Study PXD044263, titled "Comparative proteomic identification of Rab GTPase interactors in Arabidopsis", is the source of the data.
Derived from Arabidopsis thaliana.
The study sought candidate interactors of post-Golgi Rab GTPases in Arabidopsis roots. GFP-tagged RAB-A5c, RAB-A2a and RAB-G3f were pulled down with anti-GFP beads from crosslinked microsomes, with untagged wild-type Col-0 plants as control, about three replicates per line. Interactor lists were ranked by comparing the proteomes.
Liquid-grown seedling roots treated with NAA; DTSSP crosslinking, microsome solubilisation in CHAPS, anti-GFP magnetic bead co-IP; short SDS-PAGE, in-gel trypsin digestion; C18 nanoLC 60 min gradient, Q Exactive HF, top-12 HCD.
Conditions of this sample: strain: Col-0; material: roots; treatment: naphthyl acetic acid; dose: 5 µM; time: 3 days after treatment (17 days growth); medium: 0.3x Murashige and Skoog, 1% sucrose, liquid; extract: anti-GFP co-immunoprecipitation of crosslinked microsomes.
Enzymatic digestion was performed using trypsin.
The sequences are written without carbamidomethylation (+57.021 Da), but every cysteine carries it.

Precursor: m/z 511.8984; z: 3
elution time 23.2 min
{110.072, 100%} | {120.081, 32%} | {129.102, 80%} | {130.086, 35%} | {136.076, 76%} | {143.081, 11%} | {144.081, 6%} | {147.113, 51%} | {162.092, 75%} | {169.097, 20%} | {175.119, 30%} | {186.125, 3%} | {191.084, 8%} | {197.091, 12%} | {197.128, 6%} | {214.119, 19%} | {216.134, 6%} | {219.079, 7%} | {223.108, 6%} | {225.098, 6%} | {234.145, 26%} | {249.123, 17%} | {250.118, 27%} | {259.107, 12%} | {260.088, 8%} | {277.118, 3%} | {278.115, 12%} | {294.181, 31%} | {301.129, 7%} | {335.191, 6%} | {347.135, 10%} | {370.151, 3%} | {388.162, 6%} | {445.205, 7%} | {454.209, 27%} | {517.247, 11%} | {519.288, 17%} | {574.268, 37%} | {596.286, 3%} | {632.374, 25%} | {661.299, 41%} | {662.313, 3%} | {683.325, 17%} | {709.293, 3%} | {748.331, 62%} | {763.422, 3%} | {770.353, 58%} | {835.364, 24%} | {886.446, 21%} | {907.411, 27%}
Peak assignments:
ion	m/z
y1 +K	147.113
y2 +S	234.145
y3 +T	335.191
y6 +SSS	596.286
y7 +S	683.325
y8 +S	770.353
y9 +H	907.411
y9++	454.209
b2 +VN	214.119
y1-H2O	129.102
y1-NH3	130.086
y2-H2O	216.134
y9-H2O++	445.205
y13-NH3++	709.293
b2-NH3	197.091
a2	186.125
internal-HS	225.098
internal-NY-CO	250.118
internal-NY	278.115
internal-YH	301.129
internal-SYH-H2O	370.151
internal-SYH	388.162
immonium H	110.072
immonium Y	136.076
Peptide call: VNYSYHSSSSSTSK
Probability correct: 99%
PTMs: none; Elemental formula: C64H96N18O26; Monoisotopic mass: 1532.6743 Da; Error: -0.6 ppm; Matched intensity: 54%; Backbone bonds with an ion: 8 of 13; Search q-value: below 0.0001; Precursor neutral mass: 1532.673 Da